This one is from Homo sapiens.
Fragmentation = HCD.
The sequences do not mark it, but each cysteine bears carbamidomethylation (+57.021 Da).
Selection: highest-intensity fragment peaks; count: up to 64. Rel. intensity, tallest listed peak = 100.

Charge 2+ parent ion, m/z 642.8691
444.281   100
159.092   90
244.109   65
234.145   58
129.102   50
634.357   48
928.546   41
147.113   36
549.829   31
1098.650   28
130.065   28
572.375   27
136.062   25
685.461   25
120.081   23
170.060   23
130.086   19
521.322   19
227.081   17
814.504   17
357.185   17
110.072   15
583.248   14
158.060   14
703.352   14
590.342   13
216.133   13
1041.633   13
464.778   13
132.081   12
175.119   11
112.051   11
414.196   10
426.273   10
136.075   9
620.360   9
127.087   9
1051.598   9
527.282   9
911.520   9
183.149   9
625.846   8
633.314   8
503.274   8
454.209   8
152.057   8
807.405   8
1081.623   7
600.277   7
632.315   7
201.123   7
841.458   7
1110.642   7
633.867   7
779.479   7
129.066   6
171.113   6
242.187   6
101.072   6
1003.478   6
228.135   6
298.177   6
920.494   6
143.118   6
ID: WGLNELKPISK [99%]
Chemical formula: C60H97N15O16; Error: -0.1 ppm; Intensity explained: 70%; Backbone bonds with an ion: 9 of 10; Protein: Mannosyl-oligosaccharide 1,2-alpha-mannosidase IA (MAN1A1, P33908); Location: 215-225
Matched peaks: y4 at 444.281 | imm W at 159.092 | b2 at 244.109 | y2 at 234.145 | y1-H2O at 129.102 | precursor-NH3++ at 634.357 | y8 at 928.546 | y1 at 147.113 | y10++ at 549.829 | y10 at 1098.650 | y5 at 572.375 | y6 at 685.461 | y1-NH3 at 130.086 | y9++ at 521.322 | y7 at 814.504 | b5-NH3 at 583.248 | y2-H2O at 216.133 | y9 at 1041.633 | y8++ at 464.778 | GLNE internal at 414.196 | y4-H2O at 426.273 | b9 at 1051.598 | y8-NH3 at 911.520 | b4-NH3 at 454.209 | y10-NH3 at 1081.623 | b5 at 600.277 | IS internal at 201.123 | b7 at 841.458 | precursor-H2O++ at 633.867 | GL internal at 171.113 | LK internal at 242.187 | LN internal at 228.135 | PIS internal at 298.177 | b8-H2O at 920.494 | GL-CO internal at 143.118